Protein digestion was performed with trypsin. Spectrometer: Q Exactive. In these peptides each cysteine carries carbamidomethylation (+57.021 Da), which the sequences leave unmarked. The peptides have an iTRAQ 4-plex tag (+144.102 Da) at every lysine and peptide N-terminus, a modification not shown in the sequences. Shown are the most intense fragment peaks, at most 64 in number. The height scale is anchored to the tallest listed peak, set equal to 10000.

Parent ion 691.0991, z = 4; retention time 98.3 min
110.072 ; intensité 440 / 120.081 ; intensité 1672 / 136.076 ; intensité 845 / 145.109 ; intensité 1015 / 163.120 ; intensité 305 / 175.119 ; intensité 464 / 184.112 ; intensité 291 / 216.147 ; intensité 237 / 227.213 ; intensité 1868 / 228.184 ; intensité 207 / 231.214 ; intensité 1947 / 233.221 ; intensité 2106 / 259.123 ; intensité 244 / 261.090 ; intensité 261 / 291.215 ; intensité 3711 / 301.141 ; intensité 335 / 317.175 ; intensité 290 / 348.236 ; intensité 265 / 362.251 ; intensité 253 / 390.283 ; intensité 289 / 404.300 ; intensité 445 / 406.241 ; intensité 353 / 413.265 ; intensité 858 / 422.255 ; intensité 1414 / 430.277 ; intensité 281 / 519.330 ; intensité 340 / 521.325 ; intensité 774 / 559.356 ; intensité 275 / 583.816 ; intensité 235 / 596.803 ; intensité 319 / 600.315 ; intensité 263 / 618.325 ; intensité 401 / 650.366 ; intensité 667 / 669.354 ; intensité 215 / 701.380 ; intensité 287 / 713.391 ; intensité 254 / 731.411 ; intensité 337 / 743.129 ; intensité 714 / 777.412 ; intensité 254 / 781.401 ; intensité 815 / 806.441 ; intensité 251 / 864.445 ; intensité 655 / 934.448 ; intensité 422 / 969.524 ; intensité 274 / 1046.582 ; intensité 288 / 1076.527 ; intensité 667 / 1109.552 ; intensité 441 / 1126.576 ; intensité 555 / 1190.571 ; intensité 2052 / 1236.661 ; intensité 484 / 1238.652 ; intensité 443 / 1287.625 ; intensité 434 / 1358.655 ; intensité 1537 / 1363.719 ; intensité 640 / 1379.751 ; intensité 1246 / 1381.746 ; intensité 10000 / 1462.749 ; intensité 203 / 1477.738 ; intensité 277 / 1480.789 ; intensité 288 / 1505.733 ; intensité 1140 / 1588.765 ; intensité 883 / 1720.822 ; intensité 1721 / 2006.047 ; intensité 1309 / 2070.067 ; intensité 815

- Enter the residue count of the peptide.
  Number of residues: 20.

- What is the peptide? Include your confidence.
  1. NM(ox)DAKPDNPAFTNFLMEVMK 99%

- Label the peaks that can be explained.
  [(291.215, "y_1"), (422.255, "y_2"), (521.325, "y_3"), (650.366, "y_4"), (781.401, "y_5"), (864.445, "b_5"), (1076.527, "b_7"), (1190.571, "b_8"), (1287.625, "b_9"), (1358.655, "b_10"), (1505.733, "b_11"), (1720.822, "b_13"), (934.448, "b_14(2+)"), (317.175, "y_4-17(2+)"), (1126.576, "b_8-64"), (1588.765, "b_12-18"), (1477.738, "a_11"), (120.081, "imm(F)"), (145.109, "intact tag")]

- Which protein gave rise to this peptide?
  Type IV secretion system putative lipoprotein virB7 (ESCNG_120049, A0A1D3FPK1), residues 141 to 160 (other genes whose proteins hold it: 1).

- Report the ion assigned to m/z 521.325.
  The peak at m/z 521.325 comes from y_3, that is, the last 3 residues (VMK), charge 1+.

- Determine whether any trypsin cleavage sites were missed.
  Count: 0.

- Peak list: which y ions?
  y1, y2, y3, y4 and y5.